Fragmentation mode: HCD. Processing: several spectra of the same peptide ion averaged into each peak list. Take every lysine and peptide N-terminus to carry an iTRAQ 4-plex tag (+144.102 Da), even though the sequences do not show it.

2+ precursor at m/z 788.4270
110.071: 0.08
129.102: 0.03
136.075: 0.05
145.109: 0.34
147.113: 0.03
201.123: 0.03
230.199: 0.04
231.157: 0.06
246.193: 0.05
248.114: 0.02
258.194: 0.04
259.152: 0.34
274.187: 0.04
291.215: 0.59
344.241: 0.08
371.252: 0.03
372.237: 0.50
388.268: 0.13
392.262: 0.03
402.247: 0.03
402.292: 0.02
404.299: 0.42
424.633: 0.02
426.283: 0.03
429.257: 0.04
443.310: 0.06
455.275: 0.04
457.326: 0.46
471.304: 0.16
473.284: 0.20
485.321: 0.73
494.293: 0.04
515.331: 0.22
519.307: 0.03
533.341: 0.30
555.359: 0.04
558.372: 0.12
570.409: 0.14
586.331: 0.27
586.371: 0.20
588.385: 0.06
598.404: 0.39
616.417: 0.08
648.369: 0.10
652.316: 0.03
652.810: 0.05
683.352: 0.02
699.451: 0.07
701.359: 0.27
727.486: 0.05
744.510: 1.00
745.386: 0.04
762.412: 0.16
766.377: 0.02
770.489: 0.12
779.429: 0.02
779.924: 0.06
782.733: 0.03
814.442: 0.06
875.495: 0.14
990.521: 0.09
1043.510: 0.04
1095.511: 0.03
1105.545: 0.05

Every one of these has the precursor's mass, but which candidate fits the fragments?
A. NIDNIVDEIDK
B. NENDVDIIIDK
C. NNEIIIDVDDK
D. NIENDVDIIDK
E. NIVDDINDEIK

The answer is E, NIVDDINDEIK. Totals of matched b and y ions: 5 for A, 3 for B, 2 for C, 4 for D and 15 for E.

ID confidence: near certain
Annotated peaks:
145.109  tag ion
231.157  a1
259.152  b1
274.187  y1-NH3
291.215  y1
344.241  a2
372.237  b2
404.299  y2
443.310  a3
471.304  b3
515.331  y3-H2O
533.341  y3
586.331  b4
648.369  y4
683.352  b5-H2O
701.359  b5
745.386  y5-NH3
762.412  y5
779.429  prec-H2O++
814.442  b6
875.495  y6
990.521  y7
1043.510  b8
1105.545  y8